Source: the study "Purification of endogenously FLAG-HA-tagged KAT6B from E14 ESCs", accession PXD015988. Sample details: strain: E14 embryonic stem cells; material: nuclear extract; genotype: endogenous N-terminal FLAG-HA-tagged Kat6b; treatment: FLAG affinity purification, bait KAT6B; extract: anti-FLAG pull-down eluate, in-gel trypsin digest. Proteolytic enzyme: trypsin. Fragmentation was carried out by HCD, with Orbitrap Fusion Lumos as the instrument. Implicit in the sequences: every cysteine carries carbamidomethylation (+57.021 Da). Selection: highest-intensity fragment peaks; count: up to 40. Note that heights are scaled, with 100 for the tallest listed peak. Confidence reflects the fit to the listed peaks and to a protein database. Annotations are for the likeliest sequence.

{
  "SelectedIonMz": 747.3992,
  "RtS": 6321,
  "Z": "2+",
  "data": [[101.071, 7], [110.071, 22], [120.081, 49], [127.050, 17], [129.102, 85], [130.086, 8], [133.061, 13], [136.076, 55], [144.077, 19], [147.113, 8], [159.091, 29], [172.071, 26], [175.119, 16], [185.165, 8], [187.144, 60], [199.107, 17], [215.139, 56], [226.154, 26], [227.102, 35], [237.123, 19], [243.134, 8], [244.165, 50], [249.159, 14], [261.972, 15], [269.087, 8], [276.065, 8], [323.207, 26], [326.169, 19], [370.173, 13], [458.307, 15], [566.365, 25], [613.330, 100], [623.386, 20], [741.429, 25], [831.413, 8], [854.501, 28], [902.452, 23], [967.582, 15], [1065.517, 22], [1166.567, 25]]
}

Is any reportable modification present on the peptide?
None to report.

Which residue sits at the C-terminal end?
It is arginine (R).

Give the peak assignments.
* 175.119 = y1 +R
* 458.307 = y4 +IGL
* 831.413 = y7 +EED
* 902.452 = y8 +A
* 1065.517 = y9 +Y
* 1166.567 = y10 +T
* 215.139 = b2 +TI
* 187.144 = a2
* 136.076 = immonium Y

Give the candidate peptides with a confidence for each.
TILTYAEEDIGLR
Conf.: fairly confident, 90%

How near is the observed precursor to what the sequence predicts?
By calculation the m/z is 747.3959, which means an error of +4.4 ppm.

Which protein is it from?
Dedicator of cytokinesis protein 6 (Dock6, Q8VDR9), residues 1564 to 1576; number of other genes with the same peptide: 1.

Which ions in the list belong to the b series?
b2.